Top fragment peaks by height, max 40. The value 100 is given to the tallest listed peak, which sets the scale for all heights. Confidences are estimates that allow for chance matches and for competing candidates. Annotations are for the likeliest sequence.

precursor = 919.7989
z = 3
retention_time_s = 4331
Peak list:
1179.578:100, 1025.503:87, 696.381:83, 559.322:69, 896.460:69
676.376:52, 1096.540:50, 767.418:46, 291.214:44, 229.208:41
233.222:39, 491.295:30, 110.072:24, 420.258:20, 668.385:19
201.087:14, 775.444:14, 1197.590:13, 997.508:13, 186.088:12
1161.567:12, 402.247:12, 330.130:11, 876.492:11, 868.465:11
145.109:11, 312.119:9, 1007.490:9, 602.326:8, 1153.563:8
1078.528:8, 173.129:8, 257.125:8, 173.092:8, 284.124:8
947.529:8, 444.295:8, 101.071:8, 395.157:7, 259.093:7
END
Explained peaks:
b10-H2O	1179.58
b8	1025.50
b5	696.38
b4	559.32
b7	896.46
y5	676.38
b9	1096.54
b6	767.42
y1	291.21
y3	491.30
immonium H	110.07
y2	420.26
a5	668.39
int. AE	201.09
y6	775.44
b10	1197.59
a8	997.51
int. GQ	186.09
y2-H2O	402.25
int. AEE	330.13
y7	876.49
a7	868.47
whole tag	145.11
int. AEE-H2O	312.12
b8-H2O	1007.49
y4-NH3	602.33
b9-H2O	1078.53
int. GQA	257.13
int. AT	173.09
y8	947.53
b3	444.30
immonium Q	101.07
int. EE	259.09
ID: (itraq4)-VTVDHAEEATVGQAEEATVGQAEK(itraq4) (prob. 99%)
Chemical formula: C110[13C]6H189N31[15N]2O44
Precursor error: +1.5 ppm
Backbone bonds with an ion: 15 of 23
Protein: A-kinase anchor protein 5 (Akap5, D3YVF0)
Precursor neutral mass: 2756.375 Da
Order not fixed by the main ion series: V1-V3, V11-E16, G20-Q21

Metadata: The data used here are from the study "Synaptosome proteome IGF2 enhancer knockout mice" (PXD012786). The origin of the sample is Mus musculus. Experimental condition: strain: 129S1 background; material: striatal synaptosomes; itraq channels: wild type and Igf2 enhancer knockout striatum pools. The digesting enzyme was trypsin. Recorded on Q Exactive.